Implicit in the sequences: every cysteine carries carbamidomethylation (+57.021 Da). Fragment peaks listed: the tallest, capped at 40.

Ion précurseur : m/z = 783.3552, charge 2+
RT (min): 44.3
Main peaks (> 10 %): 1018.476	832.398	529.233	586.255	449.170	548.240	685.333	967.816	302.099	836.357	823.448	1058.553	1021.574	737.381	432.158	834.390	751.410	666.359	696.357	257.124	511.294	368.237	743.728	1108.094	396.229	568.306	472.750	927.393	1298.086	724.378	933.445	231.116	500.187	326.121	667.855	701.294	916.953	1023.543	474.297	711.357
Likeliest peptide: DEGFVWFVGGGASTH [0.99]
Mods: none
Chemical formula: C72H96N18O22
Monoisotopic mass: 1564.6947 Da
Matched intensity: 37%
Bonds covered: 8 of 14
Residues the ladder does not order: D1-G3, G10-S13, T14-H15
Ion assignments:
- 257.12: y2
- 302.10: b3
- 449.17: b4
- 529.23: y6
- 548.24: b5
- 586.26: y7
- 685.33: y8
- 832.40: y9
- 1018.48: y10

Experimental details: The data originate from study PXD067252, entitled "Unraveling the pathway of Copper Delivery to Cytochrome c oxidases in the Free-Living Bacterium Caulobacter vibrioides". The biological material was derived from Caulobacter vibrioides NA1000. Sample details: strain: NA1000; material: whole cells. Digestion was done with trypsin. Run on timsTOF Pro.